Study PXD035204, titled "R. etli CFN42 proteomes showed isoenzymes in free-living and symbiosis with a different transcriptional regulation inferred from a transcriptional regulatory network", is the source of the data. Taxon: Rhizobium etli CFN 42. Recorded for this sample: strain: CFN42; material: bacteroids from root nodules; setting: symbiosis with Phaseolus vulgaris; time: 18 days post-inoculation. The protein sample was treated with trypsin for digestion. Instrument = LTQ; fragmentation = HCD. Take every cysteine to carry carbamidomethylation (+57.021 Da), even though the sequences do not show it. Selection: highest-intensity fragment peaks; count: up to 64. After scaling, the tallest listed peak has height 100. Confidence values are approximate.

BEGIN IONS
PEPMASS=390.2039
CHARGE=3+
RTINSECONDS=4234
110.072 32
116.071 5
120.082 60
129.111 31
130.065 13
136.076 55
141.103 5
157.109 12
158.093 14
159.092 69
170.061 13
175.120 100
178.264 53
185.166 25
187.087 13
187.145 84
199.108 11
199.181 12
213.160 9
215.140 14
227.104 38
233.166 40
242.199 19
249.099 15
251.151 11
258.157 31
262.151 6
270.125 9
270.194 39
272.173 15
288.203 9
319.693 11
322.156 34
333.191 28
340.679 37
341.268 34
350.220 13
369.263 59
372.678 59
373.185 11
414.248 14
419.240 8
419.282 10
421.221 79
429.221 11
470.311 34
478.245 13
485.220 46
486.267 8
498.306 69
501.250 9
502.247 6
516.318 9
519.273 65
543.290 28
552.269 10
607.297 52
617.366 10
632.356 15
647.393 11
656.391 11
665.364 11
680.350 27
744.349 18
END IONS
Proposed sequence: RLVEWYM[+15.9949]R (prob. 0.99)
Modified residues: oxidation on M7; Formula: C53H81N15O13S; Theoretical neutral mass: 1167.5859 Da; Error: +3.4 ppm; Share of listed intensity explained: 40%; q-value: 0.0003
Ions assigned:
m/z 175.12: y1
m/z 421.22: y3-64
m/z 159.09: imm(W)
m/z 498.31: b4
m/z 369.26: b3
m/z 136.08: imm(Y)
m/z 485.22: y3
m/z 270.19: b2
m/z 322.16: y2
m/z 470.31: a4
m/z 341.27: a3
m/z 258.16: y2-64
m/z 242.20: a2
m/z 158.09: y1-17
m/z 157.11: y1-18